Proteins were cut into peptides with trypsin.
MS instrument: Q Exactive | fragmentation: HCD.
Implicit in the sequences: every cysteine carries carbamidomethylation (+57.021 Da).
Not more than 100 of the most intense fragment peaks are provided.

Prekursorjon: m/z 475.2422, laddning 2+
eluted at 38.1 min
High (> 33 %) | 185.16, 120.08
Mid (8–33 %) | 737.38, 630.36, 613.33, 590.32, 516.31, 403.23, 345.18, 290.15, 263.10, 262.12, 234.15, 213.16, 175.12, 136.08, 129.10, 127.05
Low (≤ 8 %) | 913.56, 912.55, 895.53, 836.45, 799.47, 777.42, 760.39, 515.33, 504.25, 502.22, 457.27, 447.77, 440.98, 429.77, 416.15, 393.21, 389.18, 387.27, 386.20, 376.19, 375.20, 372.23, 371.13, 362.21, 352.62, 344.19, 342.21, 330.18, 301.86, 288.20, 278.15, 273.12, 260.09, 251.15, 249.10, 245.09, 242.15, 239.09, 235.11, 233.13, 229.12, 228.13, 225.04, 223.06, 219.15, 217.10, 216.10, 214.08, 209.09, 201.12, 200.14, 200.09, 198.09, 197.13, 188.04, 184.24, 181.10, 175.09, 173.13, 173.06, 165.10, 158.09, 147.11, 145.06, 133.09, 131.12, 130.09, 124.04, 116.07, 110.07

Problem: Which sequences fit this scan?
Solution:
  GDFNLLDR | 0.99

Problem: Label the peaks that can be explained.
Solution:
| m/z | ion |
|---|---|
| 120.08 | immonium F |
| 175.12 | y1 |
| 403.23 | y3 |
| 630.36 | y5 |
| 516.31 | y4 |
| 290.15 | y2 |
| 613.33 | y5-NH3 |
| 173.06 | b2 |
| 777.42 | y6 |
| 145.06 | a2 |
| 158.09 | y1-NH3 |
| 273.12 | y2-NH3 |
| 375.20 | FNL internal |
| 386.20 | y3-NH3 |
| 760.39 | y6-NH3 |
| 416.15 | b4-H2O |

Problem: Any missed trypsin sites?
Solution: Zero.

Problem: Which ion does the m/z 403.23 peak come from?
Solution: The peak at m/z 403.23 is assigned to y3, which represents the last 3 residues (LDR), charge 1+.

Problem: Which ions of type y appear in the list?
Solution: y1, y2, y3, y4, y5 and y6.